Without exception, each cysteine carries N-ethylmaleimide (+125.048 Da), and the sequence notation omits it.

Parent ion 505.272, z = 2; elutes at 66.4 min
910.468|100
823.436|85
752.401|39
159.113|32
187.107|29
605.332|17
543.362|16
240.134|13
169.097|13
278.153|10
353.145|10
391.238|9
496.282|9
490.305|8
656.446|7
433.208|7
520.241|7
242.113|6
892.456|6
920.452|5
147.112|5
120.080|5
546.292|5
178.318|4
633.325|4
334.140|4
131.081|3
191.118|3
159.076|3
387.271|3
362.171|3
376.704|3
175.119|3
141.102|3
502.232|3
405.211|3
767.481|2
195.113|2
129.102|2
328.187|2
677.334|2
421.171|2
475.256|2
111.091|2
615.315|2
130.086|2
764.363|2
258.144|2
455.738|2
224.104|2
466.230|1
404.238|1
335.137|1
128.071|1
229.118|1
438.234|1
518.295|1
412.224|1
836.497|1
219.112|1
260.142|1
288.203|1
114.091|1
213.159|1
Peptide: VSAFDVIMK
Chance of being right: 0.99
Modified residues: none; Monoisotopic mass: 1008.5314 Da; Explained intensity: 81%; Cleavages seen: 8 of 8; Observed mass: 1008.529 Da
Fragment matches: immonium F at 120.080, y1-H2O at 129.102, y1-NH3 at 130.086, int. SA-CO at 131.081, y1 at 147.112, int. SA at 159.076, a2 at 159.113, b2-H2O at 169.097, b2 at 187.107, int. AF-CO at 191.118, int. VI at 213.159, int. AF at 219.112, b3-H2O at 240.134, b3 at 258.144, y2-H2O at 260.142, y2 at 278.153, int. DVI at 328.187, int. AFD at 334.140, int. FDV at 362.171, y6++ at 376.704, y3 at 391.238, b4 at 405.211, y7++ at 412.224, int. SAFD at 421.171, int. AFDV at 433.208, y8++ at 455.738, int. FDVI at 475.256, y4 at 490.305, b5-H2O at 502.232, b5 at 520.241, y5 at 605.332, y6 at 752.401, y7 at 823.436, y8-H2O at 892.456, y8 at 910.468

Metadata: The study covers Yarrowia lipolytica and Rhodotorula toruloides. Digested with trypsin. Fragmentation was carried out by HCD.